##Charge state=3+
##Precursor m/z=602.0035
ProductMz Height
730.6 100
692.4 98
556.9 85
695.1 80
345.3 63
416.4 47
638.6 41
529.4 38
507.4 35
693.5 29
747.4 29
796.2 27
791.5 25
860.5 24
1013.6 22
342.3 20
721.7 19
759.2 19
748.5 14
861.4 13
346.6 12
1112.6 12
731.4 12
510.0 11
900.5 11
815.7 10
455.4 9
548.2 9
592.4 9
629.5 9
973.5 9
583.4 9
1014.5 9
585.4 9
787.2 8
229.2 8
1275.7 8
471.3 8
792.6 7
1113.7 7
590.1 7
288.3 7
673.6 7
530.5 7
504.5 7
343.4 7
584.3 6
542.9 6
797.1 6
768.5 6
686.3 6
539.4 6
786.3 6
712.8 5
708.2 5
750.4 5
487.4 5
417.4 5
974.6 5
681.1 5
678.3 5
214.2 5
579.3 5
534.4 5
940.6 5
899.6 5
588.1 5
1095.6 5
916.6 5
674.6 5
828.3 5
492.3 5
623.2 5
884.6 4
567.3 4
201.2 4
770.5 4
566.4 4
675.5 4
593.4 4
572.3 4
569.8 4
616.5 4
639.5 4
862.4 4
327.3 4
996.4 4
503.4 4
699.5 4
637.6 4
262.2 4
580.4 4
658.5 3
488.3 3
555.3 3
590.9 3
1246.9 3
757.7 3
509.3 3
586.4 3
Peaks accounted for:
mz,ion
214.2,b2
288.3,y2
345.3,y3
416.4,y4
417.4,y4 M+1
471.3,b4
507.4,b9^2
510.0,y9^2
529.4,y5
530.5,y5 M+1
555.3,b5-NH3
556.9,b10^2
566.4,y10^2
572.3,b5
629.5,b11-H2O^2
638.6,b11^2
692.4,y6
693.5,y6 M+1
695.1,b12^2
721.7,b13-H2O^2
730.6,b13^2
759.2,b14^2
787.2,y14-H2O^2
791.5,y7
792.6,y7 M+1
796.2,y14^2
815.7,b15^2
900.5,b8
1013.6,b9
1014.5,b9 M+1
1112.6,b10
1113.7,b10 M+1
1275.7,b11
Best candidate: NVEQTTINLVYLAGLR, almost certain
Mods: none; Formula: C80H134N22O25; Calculated mass: 1802.9890 Da; Intensity explained: 66%; Bond coverage: 13 of 15; Observed mass: 1802.989 Da

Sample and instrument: The study covers Bathymodiolus thermophilus and Bathymodiolus azoricus. Conditions of this sample: material: gill tissue. Cleavage enzyme: trypsin. Fragment tolerance: 0.5 m/z.